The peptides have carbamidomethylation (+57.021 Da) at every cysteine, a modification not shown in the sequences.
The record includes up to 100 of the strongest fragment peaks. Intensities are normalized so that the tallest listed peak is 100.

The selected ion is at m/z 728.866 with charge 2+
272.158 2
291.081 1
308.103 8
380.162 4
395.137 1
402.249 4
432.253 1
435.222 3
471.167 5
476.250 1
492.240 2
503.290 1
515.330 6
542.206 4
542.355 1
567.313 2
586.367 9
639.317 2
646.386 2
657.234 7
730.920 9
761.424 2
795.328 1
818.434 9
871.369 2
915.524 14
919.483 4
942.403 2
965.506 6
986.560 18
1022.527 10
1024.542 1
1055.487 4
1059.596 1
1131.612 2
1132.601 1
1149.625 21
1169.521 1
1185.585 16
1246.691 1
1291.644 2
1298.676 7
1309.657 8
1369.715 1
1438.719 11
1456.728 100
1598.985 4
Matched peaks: b2+ (308.103) | internal CYA (395.137) | y3+ (402.249) | b3+ (471.167) | y4+ (515.330) | b4+ (542.206) | y5+ (586.367) | b5+ (657.234) | b6+ (871.369) | y7+ (915.524) | b7+ (942.403) | y8+ (986.560) | b8+ (1055.487) | y9-H2O+ (1131.612) | y9-NH3+ (1132.601) | y9+ (1149.625) | y10-H2O+ (1291.644) | y10+ (1309.657) | p+ (1456.728)
Hits:
* FCYADK(+86.04)ALLNR - 90%
Formula: C65H101N17O19S; Calculated monoisotopic mass: 1455.7180 Da; Matched intensity: 67%; Bonds covered: 8 of 10; Source protein: Delta-1-pyrroline-5-carboxylate dehydrogenase, mitochondrial (Aldh4a1, Q8CHT0); Neutral mass: 1455.717 Da; Order taken from the database: L9-R11

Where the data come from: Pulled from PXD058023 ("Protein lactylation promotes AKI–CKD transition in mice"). Sample organism: Mus musculus. Experimental condition: material: kidney. The digesting enzyme was trypsin. What were the spectra measured on? timsTOF Pro. Fragment m/z values are singly charged equivalents where a charge could be assigned, and as recorded otherwise.